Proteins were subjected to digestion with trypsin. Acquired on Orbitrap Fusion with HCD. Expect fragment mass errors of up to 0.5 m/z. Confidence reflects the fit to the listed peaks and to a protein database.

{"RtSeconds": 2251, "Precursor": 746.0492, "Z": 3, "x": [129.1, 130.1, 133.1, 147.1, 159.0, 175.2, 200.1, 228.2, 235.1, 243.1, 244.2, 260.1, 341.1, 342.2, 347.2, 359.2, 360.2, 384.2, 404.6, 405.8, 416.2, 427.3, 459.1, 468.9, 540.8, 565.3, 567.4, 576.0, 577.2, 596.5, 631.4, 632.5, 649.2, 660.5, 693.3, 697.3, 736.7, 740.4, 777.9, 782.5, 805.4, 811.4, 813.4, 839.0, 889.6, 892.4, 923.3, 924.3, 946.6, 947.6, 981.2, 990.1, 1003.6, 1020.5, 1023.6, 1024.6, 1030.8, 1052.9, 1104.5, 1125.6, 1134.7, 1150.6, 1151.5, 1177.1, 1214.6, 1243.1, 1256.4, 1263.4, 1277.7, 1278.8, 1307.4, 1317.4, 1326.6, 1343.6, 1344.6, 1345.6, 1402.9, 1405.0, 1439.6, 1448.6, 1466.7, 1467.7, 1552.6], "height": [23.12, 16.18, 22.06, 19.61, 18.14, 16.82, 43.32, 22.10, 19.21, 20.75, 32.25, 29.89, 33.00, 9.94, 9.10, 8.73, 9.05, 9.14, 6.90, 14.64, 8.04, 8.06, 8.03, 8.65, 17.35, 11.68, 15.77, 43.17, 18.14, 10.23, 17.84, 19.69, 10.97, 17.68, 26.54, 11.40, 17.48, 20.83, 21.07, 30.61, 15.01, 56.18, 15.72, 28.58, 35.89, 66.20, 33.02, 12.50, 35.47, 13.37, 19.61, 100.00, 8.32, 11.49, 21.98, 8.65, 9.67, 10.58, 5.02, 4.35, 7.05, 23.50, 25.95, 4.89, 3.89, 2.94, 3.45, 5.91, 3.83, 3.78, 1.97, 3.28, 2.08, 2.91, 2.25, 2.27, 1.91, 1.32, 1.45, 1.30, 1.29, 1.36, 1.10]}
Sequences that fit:
1. TGVSNTLENEFKGRASELQR, firm, 99%
PTMs: none
Molecular formula: C93H154N30O34
Calculated monoisotopic mass: 2235.1244 Da
Error: +0.6 ppm
Bonds covered: 10 of 19
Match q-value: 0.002
Neutral mass: 2235.126 Da
Order taken from the database: T1-G2, E8-E10, F11-A15, S16-E17, L18-Q19
Peaks accounted for:
| m/z | ion |
|---|---|
| 159.0 | b2 |
| 175.2 | y1 |
| 416.2 | y3 |
| 459.1 | b5 or y8++ |
| 596.5 | y10++ |
| 631.4 | y16+++ |
| 632.5 | y5 |
| 740.4 | p-H2O+++ |
| 782.5 | y13++ |
| 839.0 | y14++ |
| 889.6 | y15++ |
| 946.6 | y16++ |
| 981.2 | y17-H2O++ |
| 990.1 | y17++ |